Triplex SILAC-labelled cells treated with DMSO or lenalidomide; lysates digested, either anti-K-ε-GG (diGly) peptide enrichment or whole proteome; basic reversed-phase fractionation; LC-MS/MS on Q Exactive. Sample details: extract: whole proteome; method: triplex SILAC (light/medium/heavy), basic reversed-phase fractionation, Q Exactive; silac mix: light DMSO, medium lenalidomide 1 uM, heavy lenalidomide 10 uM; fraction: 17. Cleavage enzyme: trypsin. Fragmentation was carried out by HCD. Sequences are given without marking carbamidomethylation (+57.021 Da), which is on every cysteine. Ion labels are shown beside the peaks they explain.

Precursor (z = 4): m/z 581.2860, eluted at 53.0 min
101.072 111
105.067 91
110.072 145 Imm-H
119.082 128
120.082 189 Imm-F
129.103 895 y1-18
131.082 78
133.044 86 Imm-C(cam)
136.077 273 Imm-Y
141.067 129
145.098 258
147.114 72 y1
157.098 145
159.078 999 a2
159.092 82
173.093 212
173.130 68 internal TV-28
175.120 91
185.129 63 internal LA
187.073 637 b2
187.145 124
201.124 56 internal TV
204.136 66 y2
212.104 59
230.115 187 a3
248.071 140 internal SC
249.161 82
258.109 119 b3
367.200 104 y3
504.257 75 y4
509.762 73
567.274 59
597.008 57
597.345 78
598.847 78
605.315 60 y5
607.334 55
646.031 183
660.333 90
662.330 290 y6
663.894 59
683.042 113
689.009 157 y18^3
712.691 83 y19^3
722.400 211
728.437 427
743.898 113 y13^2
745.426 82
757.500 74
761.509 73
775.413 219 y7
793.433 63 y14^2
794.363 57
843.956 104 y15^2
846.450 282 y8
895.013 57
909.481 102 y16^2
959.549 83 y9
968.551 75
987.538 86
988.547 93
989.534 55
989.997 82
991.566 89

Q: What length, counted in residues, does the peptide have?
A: It contains 21 residues.

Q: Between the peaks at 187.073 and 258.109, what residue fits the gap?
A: A gap of 71.036 fits alanine (A), residue mass 71.037.

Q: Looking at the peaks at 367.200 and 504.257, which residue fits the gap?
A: The gap is 137.057, which matches histidine (H), residue mass 137.059.

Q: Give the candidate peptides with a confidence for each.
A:
- DAASCMTVHDKFLALGTHYGK (very high, 99%)

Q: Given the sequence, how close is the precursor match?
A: m/z calculated: 581.2806. Resulting error: +9.3 ppm.